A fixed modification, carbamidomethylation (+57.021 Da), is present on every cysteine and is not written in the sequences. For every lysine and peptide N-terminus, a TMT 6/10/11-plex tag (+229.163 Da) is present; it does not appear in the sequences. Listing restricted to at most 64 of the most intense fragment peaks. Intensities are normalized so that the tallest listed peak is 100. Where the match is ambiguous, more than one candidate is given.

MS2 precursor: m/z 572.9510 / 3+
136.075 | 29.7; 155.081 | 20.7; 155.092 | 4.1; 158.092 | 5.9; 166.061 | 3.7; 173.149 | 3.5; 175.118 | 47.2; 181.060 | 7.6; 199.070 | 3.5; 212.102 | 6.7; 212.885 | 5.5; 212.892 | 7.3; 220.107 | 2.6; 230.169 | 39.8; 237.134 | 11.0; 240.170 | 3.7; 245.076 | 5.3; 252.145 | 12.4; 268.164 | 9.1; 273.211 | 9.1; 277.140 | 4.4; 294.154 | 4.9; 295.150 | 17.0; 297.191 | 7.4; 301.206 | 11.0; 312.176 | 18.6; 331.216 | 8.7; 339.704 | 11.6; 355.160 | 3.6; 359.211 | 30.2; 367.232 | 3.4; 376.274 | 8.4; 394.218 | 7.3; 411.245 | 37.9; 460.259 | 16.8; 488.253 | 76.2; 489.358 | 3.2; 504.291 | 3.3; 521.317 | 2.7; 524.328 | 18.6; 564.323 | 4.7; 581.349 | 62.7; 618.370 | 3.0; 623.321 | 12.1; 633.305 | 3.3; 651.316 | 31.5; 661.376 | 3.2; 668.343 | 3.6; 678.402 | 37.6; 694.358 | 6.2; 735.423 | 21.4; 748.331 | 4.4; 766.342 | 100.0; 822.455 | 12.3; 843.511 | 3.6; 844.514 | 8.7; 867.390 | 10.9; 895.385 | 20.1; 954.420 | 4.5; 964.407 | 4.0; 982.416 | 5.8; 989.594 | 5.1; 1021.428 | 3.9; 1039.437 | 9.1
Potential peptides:
  EEYDESGPGIVHR: 0.99
Modified residues: only the fixed ones; Error: -0.3 ppm; Share of listed intensity explained: 85%; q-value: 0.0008; Precursor neutral mass: 1715.831 Da; Stretches of unproven order: none
Peak annotations: y1 175.118, y2 312.176, y3 411.245, y4 524.328, y5 581.349, y6 678.402, y6²⁺ 339.704, y7 735.423, y8 822.455, b1 359.211, b2 488.253, b3 651.316, b4 766.342, b5 895.385, b6 982.416, b7 1039.437, y1-NH3 158.092, y2-NH3 295.150, y3-NH3 394.218, y5-NH3 564.323, y6-NH3 661.376, b3-H2O 633.305, b4-H2O 748.331, b6-H2O 964.407, b7-H2O 1021.428, a1 331.216, a2 460.259, a3 623.321, a5 867.390, a6 954.420, int. GP 155.081, int. GPG 212.102, int. VH 237.134, int. DE 245.076, int. PGI 268.164, int. PGIV 367.232, int. PGIVH 504.291, Y immonium 136.075, tag ion 230.169

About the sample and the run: enzyme=trypsin. Instrument of acquisition: Q Exactive HF. Fragment m/z values are singly charged equivalents where a charge could be assigned, and as recorded otherwise.